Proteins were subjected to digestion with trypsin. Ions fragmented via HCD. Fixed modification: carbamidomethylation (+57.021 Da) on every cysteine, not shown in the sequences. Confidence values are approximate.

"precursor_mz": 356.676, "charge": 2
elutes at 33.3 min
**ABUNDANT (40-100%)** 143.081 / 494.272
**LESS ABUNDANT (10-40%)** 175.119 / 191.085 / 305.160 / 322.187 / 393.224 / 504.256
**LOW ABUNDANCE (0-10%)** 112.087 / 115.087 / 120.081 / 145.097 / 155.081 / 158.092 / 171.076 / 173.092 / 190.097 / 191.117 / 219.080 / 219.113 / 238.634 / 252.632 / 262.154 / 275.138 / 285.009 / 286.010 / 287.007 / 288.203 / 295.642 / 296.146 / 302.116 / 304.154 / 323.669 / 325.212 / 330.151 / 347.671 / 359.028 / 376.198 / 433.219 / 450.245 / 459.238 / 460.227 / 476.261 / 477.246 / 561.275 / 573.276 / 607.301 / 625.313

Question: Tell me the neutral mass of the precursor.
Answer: 711.337 Da, found by subtracting 1.00728 from the m/z and multiplying the difference by 2.

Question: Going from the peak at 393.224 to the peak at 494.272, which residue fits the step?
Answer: Observed 101.048, residue mass 101.048, matched to threonine (T).

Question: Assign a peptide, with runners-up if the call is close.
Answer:
* SMTAFR (99%)

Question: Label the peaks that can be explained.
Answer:
y1 175.12
y2 322.19
y3 393.22
y4 494.27
y5 625.31
b2 219.08
y1-17 158.09
y2-17 305.16
y3-17 376.20
y4-18 476.26
y4-17 477.25
y4-18^2 238.63
y5-18 607.30
y5-18^2 304.15
b3-18 302.12
a2 191.09
p-18^2 347.67
int TA-28 145.10
int TA-18 155.08
int TA 173.09
int AF-28 191.12
int AF 219.11
imm(R-17) 112.09
imm(F) 120.08

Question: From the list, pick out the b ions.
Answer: b2.

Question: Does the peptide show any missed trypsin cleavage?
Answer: Missed cleavages: none.

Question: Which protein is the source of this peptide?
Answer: Protein CMSS1 (CMSS1, Q9BQ75), residues 174 to 179.